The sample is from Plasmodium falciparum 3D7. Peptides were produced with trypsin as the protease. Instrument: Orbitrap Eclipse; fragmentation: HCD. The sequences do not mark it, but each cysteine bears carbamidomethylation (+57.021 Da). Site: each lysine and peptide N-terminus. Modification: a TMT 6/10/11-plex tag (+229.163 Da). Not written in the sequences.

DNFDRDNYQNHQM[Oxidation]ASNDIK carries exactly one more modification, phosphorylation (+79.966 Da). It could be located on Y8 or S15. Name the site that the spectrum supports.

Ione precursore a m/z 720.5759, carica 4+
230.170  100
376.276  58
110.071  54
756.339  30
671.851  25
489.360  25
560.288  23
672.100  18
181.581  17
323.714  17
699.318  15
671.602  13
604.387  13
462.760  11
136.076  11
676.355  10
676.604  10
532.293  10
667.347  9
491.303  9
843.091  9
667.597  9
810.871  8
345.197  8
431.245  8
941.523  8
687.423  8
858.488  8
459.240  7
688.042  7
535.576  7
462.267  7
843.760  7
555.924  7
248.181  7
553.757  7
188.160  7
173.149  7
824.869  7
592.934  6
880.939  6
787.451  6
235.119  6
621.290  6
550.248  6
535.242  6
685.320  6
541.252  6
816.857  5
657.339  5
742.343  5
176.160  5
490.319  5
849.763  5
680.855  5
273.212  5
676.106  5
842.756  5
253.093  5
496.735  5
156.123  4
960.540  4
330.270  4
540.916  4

Fits S15, not Y8: b9^2 at 699.318, b10^2 at 756.339 and b11^2 at 824.869. The modification resides on S15; written in full, DNFDRDNYQNHQM[Oxidation]AS[Phospho]NDIK.

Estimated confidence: 0.99
Annotation: whole tag 230.170, y1 376.276, immonium H 110.071, b10^2 756.339, y2 489.360, b9^2 699.318, y3 604.387, immonium Y 136.076, b1 345.197, a2 431.245, y6-H3PO4 858.488, b2 459.240, b7^2 553.757, b11^2 824.869, b12^3 592.934, y5-H3PO4 787.451, b11^3 550.248, b6^2 496.735